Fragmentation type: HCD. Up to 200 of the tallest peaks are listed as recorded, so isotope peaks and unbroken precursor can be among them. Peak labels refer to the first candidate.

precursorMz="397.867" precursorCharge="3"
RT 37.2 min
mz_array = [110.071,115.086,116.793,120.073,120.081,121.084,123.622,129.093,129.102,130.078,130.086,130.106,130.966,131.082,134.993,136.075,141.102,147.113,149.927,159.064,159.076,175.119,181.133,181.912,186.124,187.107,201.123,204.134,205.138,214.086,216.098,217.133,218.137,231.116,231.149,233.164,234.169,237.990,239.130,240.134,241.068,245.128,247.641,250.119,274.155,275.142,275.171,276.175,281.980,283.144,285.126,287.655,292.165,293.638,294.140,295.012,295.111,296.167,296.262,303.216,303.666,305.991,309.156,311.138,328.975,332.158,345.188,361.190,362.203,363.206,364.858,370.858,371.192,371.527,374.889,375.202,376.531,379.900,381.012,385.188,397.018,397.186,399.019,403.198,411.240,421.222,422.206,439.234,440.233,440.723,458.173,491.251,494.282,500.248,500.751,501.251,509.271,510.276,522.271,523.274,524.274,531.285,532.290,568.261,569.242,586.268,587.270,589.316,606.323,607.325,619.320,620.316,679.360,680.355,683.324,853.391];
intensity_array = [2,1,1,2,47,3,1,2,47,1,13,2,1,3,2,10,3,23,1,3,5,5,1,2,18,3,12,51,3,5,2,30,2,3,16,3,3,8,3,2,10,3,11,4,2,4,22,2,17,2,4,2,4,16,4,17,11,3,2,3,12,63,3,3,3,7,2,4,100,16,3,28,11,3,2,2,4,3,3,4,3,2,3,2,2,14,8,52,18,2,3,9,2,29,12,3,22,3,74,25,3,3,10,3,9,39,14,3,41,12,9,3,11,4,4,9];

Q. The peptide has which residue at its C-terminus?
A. Lysine, symbol K.

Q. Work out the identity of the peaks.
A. 147.113 [y1] | 204.134 [y2] | 275.171 [y3] | 362.203 [y4] | 509.271 [y5] | 606.323 [y6] | 303.666 [y6++] | 292.165 [b2] | 439.234 [b3] | 586.268 [b4] | 293.638 [b4++] | 683.324 [b5] | 129.102 [y1-H2O] | 130.086 [y1-NH3] | 186.124 [y2-H2O] | 187.107 [y2-NH3] | 274.155 [b2-H2O] | 275.142 [b2-NH3] | 421.222 [b3-H2O] | 422.206 [b3-NH3] | 522.271 [b4-CH4SO] | 568.261 [b4-H2O] | 569.242 [b4-NH3] | 285.126 [b4-NH3++] | 619.320 [b5-CH4SO] | 411.240 [a3] | 376.531 [precursor-CH4SO+++] | 131.082 [int(SA-CO)] | 159.076 [int(SA)] | 216.098 [int(SAG)] | 217.133 [int(PF-CO)] | 245.128 [int(PF)] | 283.144 [int(YF-CO)] | 295.111 [int(FM(+15.99))] | 311.138 [int(YF)] | 332.158 [int(PFS)] | 403.198 [int(PFSA)] | 458.173 [int(YFM(+15.99))] | 120.081 [imm F] | 136.075 [imm Y] | 121.084 [imm F iso1] | 130.106 [y1-H2O iso1] | 205.138 [y2 iso1] | 218.137 [int(PF-CO) iso1] | 276.175 [y3 iso1] | 294.140 [b4++ iso1] | 363.206 [y4 iso1] | 440.233 [b3 iso1] | 510.276 [y5 iso1] | 523.274 [b4-CH4SO iso1] | 524.274 [b4-CH4SO iso2] | 587.270 [b4 iso1] | 607.325 [y6 iso1]

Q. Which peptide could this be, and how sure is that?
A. KYFM(+15.99)PFSAGK, 0.99

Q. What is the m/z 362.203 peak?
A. m/z 362.203 is assigned as y4, that is, the last 4 residues (SAGK), charge 1+.

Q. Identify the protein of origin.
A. Cytochrome P450 2C9 (CYP2C9, P11712), residues 423 to 432.

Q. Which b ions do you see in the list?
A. b2, b3, b4 and b5.